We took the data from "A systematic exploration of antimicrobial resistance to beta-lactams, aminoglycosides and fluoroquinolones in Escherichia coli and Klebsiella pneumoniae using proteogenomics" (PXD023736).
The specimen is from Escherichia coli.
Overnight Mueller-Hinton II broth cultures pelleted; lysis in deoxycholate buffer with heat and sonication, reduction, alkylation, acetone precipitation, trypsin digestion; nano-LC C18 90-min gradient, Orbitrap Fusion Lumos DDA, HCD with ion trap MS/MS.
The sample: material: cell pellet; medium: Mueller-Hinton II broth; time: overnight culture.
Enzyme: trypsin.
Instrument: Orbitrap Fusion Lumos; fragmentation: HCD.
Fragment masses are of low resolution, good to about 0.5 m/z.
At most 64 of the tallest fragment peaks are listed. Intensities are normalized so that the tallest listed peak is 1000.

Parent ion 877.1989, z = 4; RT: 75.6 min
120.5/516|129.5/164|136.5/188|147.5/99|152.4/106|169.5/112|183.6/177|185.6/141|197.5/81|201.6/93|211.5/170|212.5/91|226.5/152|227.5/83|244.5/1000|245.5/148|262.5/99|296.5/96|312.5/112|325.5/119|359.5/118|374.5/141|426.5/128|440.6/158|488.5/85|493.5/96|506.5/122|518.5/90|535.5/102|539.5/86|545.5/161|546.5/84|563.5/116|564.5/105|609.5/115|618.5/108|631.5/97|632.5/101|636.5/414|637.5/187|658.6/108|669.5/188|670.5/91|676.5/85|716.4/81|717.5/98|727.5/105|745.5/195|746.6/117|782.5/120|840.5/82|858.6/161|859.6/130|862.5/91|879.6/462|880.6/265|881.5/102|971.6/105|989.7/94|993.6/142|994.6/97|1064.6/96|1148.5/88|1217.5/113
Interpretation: LAGTGYLSILPVDQGVEHSAGASFAANPLYFDPK
Confidence: good, 90%
Alternatives: none
Monoisotopic mass: 3504.7565 Da
Mass error: +2.8 ppm
Matched intensity: 47%
Protein: Fructose-bisphosphate aldolase class 1 (fbaB, P0A991)
Position in protein: 62-95
Neutral mass: 3504.766 Da
What each peak is: Imm-F 120.5, y2 244.5, y3 359.5, y7^2 440.6, y4 506.5, b6-18 545.5, b6 563.5, b7-18 658.6, y5 669.5, y5 M+1 670.5, b7 676.5, b8-18 745.5, b8-18 M+1 746.6, y6 782.5, b9-18 858.6, y7 879.6, y7 M+1 880.6, b10-18 971.6, b10 989.7, y8 993.6, y8 M+1 994.6, y9 1064.6